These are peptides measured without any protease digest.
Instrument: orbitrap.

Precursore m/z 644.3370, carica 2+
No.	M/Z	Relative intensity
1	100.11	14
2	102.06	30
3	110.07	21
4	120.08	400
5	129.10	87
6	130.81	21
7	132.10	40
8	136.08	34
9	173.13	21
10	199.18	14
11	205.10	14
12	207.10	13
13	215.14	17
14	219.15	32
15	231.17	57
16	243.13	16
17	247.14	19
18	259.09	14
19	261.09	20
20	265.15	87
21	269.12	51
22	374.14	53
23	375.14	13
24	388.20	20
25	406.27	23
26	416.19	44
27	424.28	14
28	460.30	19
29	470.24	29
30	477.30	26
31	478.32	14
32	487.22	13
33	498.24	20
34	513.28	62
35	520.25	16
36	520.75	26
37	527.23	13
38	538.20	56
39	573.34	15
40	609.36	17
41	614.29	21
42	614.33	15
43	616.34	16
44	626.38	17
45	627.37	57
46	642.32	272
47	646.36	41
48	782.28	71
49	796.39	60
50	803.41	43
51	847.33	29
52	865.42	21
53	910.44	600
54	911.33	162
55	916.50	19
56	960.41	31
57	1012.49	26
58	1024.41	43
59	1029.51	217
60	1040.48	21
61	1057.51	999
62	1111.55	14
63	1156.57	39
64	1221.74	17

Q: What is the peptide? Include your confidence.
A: NRLEEPGNFVL (99%)

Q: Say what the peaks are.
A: imm. E at 102.06; imm. F at 120.08; y1 at 132.10; internal-LE-28 at 215.14; internal-FV-28 at 219.15; y2 at 231.17; internal-LE at 243.13; internal-FV at 247.14; internal-EE at 259.09; internal-PGN at 269.12; internal-PGNF at 416.19; b4 at 513.28; b9-18^2 at 520.25; b9-17^2 at 520.75; b5 at 642.32; y6 at 646.36; b7 at 796.39; b8 at 910.44; a9 at 1029.51; b9-17 at 1040.48; b9 at 1057.51; b10 at 1156.57

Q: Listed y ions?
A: y1, y2 and y6.